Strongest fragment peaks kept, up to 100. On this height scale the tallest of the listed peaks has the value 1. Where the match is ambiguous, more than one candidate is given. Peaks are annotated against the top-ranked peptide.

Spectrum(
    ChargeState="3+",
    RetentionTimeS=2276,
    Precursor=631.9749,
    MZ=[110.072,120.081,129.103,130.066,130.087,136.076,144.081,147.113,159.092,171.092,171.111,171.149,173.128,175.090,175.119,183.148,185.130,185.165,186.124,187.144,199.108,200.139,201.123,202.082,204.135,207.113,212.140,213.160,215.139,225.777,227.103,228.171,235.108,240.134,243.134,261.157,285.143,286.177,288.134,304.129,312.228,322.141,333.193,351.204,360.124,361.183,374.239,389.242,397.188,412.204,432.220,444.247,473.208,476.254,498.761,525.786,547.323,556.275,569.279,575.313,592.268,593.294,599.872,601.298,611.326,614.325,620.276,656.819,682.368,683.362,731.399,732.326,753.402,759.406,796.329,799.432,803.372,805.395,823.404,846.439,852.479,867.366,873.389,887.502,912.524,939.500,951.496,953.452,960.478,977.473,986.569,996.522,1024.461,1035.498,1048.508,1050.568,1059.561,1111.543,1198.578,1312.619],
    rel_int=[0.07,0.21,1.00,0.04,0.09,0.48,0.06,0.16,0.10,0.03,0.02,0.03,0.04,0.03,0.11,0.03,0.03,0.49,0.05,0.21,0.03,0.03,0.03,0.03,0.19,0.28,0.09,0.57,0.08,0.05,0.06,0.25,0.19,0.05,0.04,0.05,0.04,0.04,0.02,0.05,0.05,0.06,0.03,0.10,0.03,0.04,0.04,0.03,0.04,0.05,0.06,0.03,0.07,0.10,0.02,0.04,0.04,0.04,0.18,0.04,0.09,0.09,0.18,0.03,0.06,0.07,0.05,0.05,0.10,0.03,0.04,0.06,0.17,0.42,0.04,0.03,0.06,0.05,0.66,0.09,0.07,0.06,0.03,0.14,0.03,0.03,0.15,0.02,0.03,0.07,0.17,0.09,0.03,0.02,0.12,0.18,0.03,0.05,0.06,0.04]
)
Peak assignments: 175.119 is y1 +R, 361.183 is y3 +GE, 432.220 is y4 +A, 569.279 is y5 +H, 285.143 is y5^2, 682.368 is y6 +I, 753.402 is y7 +A, 852.479 is y8 +V, 939.500 is y9 +S, 996.522 is y10 +G, 498.761 is y10^2, 1111.543 is y11 +D, 556.275 is y11^2, 1198.578 is y12 +S, 1312.619 is y13 +N, 656.819 is y13^2, 235.108 is b2 +YA, 322.141 is b3 +S, 304.129 is b3-H2O, 207.113 is a2, 110.072 is Imm-H, 120.081 is Imm-F, 136.076 is Imm-Y
Match: YASFLNSDGSVAIHAGER (0.99)
Error: +0.6 ppm; Neutral mass: 1892.903 Da; Order taken from the database: Y1-A2, F4-L5, G16-E17

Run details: Digested with trypsin. The technique used to fragment the peptides was HCD.